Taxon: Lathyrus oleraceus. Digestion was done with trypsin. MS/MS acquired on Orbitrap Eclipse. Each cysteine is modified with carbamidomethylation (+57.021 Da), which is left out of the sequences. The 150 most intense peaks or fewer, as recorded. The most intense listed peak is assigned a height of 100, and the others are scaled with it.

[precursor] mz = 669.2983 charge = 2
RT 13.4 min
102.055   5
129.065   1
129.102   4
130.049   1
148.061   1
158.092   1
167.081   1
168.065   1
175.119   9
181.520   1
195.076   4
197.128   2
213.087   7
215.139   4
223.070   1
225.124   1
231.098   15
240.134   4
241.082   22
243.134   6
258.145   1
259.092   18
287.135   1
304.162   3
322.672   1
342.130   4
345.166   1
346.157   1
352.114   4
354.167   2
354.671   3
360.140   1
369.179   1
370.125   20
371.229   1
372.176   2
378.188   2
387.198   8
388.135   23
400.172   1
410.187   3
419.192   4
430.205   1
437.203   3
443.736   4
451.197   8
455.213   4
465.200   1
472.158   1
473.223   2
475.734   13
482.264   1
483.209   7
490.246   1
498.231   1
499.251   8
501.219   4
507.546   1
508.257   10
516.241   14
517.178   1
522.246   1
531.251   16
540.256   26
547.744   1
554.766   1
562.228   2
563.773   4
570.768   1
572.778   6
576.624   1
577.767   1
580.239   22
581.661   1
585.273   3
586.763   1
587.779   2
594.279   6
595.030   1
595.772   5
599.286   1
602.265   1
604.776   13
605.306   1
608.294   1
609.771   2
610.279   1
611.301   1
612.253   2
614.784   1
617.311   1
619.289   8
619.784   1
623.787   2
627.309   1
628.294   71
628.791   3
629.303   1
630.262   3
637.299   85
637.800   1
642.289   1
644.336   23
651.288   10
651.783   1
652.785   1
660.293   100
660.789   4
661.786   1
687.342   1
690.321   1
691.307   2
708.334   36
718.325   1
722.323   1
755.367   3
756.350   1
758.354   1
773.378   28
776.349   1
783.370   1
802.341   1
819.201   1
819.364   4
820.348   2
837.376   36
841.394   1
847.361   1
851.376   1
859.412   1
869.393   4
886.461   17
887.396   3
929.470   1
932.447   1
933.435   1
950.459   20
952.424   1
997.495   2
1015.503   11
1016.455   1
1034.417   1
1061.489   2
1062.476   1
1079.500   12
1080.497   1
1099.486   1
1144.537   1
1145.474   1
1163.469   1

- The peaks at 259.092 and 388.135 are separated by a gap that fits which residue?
  Measured gap 129.043 versus residue mass 129.043: a match to glutamate (E).

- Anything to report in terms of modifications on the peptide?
  The answer is yes: oxidation on M8.

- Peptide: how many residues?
  10 amino acid residues.

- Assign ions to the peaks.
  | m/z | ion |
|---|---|
| 102.055 | a1 |
| 158.092 | y1-NH3 |
| 175.119 | y1 |
| 215.139 | internal-EL-CO |
| 225.124 | internal-EL-H2O |
| 231.098 | a2 |
| 240.134 | internal-EK-H2O |
| 241.082 | b2-H2O |
| 243.134 | internal-EL |
| 258.145 | internal-EK |
| 259.092 | b2 |
| 287.135 | y2-NH3 |
| 304.162 | y2 |
| 322.672 | y5-CH4SO 2+ |
| 346.157 | y5-NH3 2+ |
| 354.167 | internal-EEL-H2O |
| 354.671 | y5 2+ |
| 360.140 | a3 |
| 370.125 | b3-H2O |
| 371.229 | internal-LEK |
| 372.176 | internal-EEL |
| 387.198 | y3-CH4SO |
| 388.135 | b3 |
| 410.187 | y6-H2O 2+ |
| 419.192 | y6 2+ |
| 443.736 | y7-CH4SO 2+ |
| 451.197 | y3 |
| 473.223 | a4 |
| 475.734 | y7 2+ |
| 483.209 | b4-H2O |
| 501.219 | b4 |
| 508.257 | y8-CH4SO 2+ |
| 516.241 | y4-CH4SO |
| 531.251 | y8-H2O 2+ |
| 540.256 | y8 2+ |
| 562.228 | y4-H2O |
| 572.778 | y9-CH4SO 2+ |
| 580.239 | y4 |
| 595.772 | y9-H2O 2+ |
| 602.265 | a5 |
| 604.776 | y9 2+ |
| 612.253 | b5-H2O |
| 630.262 | b5 |
| 637.299 | precursor-CH4SO 2+ |
| 637.800 | precursor-CH4SO 2+ isotope |
| 644.336 | y5-CH4SO |
| 660.293 | precursor-H2O 2+ |
| 660.789 | precursor-H2O 2+ isotope |
| 690.321 | y5-H2O |
| 691.307 | y5-NH3 |
| 708.334 | y5 |
| 758.354 | b6 |
| 773.378 | y6-CH4SO |
| 819.364 | y6-H2O |
| 820.348 | y6-NH3 |
| 837.376 | y6 |
| 869.393 | b7-H2O |
| 886.461 | y7-CH4SO |
| 887.396 | b7 |
| 932.447 | y7-H2O |
| 933.435 | y7-NH3 |
| 950.459 | y7 |
| 1015.503 | y8-CH4SO |
| 1061.489 | y8-H2O |
| 1062.476 | y8-NH3 |
| 1079.500 | y8 |
| 1080.497 | y8 isotope |
| 1099.486 | b9-CH4SO |
| 1145.474 | b9-H2O |
| 1163.469 | b9 |

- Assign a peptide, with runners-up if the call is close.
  {"EEELEKEM(ox)ER": 0.99}